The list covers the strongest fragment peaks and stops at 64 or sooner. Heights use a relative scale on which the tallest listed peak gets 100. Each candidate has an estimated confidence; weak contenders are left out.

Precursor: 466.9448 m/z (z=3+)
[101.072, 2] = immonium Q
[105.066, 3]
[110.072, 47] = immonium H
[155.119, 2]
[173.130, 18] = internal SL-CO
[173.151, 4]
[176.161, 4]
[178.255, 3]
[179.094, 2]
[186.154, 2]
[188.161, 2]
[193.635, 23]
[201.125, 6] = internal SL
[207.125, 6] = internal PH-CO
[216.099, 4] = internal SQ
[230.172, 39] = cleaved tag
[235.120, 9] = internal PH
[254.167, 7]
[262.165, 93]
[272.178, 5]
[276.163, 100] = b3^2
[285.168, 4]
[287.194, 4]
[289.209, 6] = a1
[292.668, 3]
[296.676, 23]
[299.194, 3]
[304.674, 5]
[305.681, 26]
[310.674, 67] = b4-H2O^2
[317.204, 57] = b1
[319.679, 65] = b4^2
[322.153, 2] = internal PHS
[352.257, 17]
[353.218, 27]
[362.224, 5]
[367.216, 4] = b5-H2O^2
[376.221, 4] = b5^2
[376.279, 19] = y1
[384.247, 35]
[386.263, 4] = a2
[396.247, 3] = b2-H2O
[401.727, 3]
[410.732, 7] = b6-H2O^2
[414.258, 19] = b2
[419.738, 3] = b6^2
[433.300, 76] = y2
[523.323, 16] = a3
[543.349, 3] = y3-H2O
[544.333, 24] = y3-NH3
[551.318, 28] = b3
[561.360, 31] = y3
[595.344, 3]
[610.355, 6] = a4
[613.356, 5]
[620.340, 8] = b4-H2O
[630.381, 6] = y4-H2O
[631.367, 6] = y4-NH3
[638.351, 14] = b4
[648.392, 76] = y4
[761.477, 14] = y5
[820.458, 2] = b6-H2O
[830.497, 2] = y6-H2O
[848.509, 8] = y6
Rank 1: (tmt)-SPHSLSQGK(tmt) (high, 99%)
Modifications: a TMT 6/10/11-plex tag on the N-terminus and a TMT 6/10/11-plex tag on K9
Precursor error: +6.6 ppm
Cleavages seen: 8 of 8
Taxon: Desulfitobacterium hafniense
Measured neutral mass: 1397.813 Da
Order not fixed by the main ion series: none

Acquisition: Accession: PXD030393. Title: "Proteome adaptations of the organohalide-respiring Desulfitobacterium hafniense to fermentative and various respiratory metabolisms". The sample was prepared from Desulfitobacterium hafniense DCB-2. Experimental condition: strain: DCB-2; material: cells; extract: OFF-Gel peptide fraction; fraction: 12. The protease here was trypsin. Data were collected with HCD fragmentation on Orbitrap Fusion Lumos.